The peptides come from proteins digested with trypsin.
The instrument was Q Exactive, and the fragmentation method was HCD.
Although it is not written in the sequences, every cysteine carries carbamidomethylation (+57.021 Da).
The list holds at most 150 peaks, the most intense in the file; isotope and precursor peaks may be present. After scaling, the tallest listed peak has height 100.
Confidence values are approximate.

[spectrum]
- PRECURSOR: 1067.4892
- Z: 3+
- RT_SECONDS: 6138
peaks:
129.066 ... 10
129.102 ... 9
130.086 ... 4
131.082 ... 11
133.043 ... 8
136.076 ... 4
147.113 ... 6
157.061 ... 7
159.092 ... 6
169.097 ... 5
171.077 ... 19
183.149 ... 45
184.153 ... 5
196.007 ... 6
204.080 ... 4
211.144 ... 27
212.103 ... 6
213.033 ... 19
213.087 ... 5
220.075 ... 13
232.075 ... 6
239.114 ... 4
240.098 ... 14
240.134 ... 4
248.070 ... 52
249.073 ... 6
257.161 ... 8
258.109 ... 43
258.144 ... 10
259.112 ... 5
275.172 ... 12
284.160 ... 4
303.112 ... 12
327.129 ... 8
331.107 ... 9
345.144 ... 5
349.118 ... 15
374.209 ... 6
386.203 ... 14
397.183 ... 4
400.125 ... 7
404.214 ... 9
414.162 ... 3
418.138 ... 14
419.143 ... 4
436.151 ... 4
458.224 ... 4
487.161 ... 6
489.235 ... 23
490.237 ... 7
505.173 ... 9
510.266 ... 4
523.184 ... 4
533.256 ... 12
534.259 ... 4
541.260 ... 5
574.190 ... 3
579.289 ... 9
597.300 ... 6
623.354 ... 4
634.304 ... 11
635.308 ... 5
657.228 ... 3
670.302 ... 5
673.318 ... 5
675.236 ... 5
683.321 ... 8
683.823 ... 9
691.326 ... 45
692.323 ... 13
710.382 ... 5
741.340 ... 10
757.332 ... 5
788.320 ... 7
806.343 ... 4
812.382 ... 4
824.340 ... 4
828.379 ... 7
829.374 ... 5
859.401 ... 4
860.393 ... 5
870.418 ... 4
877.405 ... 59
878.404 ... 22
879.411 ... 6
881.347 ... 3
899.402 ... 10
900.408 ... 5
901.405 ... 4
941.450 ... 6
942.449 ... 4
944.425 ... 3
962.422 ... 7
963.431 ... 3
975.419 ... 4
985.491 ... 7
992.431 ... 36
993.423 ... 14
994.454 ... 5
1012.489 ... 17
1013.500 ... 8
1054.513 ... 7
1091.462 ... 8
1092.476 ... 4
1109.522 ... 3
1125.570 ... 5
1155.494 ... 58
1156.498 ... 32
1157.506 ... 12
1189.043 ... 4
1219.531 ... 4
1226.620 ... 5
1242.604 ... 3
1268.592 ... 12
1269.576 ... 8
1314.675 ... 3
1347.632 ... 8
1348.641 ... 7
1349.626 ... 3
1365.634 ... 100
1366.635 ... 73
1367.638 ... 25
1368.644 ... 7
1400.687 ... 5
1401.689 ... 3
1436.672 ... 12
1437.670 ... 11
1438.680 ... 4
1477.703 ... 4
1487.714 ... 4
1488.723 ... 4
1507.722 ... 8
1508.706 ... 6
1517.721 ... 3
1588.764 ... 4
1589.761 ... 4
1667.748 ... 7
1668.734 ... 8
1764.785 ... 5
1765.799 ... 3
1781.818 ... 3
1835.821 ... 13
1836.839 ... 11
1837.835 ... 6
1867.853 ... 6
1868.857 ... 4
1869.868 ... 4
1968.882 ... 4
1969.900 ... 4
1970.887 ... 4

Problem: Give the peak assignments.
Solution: y1 at 147.113, y2 at 275.172, y3 at 404.214, y4 at 533.256, y5 at 634.304, y6 at 691.326, y7 at 877.405, y8 at 992.431, y9 at 1155.494, y11 at 1365.634, y11(2+) at 683.321, y12 at 1436.672, y14 at 1667.748, y16 at 1867.853, b2 at 248.070, b3 at 349.118, b4 at 436.151, b5 at 523.184, b8 at 824.340, b17 at 1764.785, b18 at 1835.821, y1-H2O at 129.102, y1-NH3 at 130.086, y2-H2O at 257.161, y2-NH3 at 258.144, y3-H2O at 386.203, y6-H2O at 673.318, y7-H2O at 859.401, y11-H2O at 1347.632, b3-H2O at 331.107, b4-H2O at 418.138, b5-H2O at 505.173, a2 at 220.075, int AP at 169.097, int PI-CO at 183.149, int CA-CO at 204.080, int PI at 211.144, int CA at 232.075, int HT at 239.114, int EQ-H2O at 240.098, int AAP at 240.134, int EQ at 258.109, int CAA at 303.112, int PIY at 374.209, int SAHT at 397.183, int PIYD at 489.235, imm. C(cam) at 133.043, imm. Y at 136.076, imm. W at 159.092, int PI-CO 13C at 184.153, b2 13C at 249.073, int EQ 13C at 259.112, b4-H2O 13C at 419.143, int PIYD 13C at 490.237, y4 13C at 534.259, y5 13C at 635.308, y11(2+) 13C at 683.823, y6 13C at 692.323, y7 13C at 878.404, y7 13C2 at 879.411, y9 13C at 1156.498, y9 13C2 at 1157.506, y11-H2O 13C at 1348.641, y11 13C at 1366.635, y11 13C2 at 1367.638, y11 13C3 at 1368.644, y12 13C at 1437.670, y12 13C2 at 1438.680, b17 13C at 1765.799, b18 13C at 1836.839, b18 13C2 at 1837.835, y16 13C at 1868.857, y16 13C2 at 1869.868

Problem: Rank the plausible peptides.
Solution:
1) SCTSSSTILSAHTSLCAAPIYDWGTEEQK	99%

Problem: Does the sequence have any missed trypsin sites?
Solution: There are none.